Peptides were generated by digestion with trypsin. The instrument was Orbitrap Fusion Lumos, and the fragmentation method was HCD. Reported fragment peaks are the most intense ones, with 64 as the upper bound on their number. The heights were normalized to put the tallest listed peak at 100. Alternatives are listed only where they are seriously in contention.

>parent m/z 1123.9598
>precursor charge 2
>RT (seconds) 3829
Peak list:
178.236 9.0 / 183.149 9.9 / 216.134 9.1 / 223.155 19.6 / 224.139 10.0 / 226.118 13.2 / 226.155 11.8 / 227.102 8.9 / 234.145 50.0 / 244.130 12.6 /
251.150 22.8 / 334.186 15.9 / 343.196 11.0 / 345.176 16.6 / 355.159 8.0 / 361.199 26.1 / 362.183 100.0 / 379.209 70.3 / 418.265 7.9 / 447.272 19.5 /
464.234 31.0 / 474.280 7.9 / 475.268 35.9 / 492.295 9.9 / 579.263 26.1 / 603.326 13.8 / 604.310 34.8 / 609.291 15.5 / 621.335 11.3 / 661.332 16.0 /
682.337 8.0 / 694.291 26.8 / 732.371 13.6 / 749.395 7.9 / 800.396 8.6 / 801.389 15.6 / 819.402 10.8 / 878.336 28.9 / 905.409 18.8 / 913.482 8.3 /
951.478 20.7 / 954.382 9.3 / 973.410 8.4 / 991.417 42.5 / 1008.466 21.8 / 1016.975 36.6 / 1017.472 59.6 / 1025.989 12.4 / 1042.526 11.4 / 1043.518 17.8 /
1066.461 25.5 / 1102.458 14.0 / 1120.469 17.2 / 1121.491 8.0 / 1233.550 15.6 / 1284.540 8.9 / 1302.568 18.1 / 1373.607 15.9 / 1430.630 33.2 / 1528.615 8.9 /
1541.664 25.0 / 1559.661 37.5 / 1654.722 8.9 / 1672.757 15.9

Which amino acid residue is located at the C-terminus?
Lysine [K].

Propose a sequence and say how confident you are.
QLHIEGAS[Phospho]LELS[Phospho]DDDTESK (prob. 0.99)

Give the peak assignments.
y2-18 = 216.134, internal-LH-28 = 223.155, b2-18 = 224.139, y2 = 234.145, internal-LH = 251.150, y3-18 = 345.176, b3-18 = 361.199, b3-17 = 362.183, b3 = 379.209, y4 = 464.234, b4-18 = 474.280, b4-17 = 475.268, b4 = 492.295, y5 = 579.263, b5-18 = 603.326, b5-17 = 604.310, b5 = 621.335, b6-17 = 661.332, y6 = 694.291, b7-17 = 732.371, b7 = 749.395, y8-98 = 878.336, y9-98 = 991.417, y10-98 = 1120.469, y11-98 = 1233.550, y14-98 = 1528.615

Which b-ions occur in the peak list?
b3, b4, b5 and b7.

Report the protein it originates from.
Myosin-10 (Myh10, Q61879), residues 1945 to 1963.

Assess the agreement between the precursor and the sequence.
m/z (calc) = 1123.9587; error = +1.0 ppm.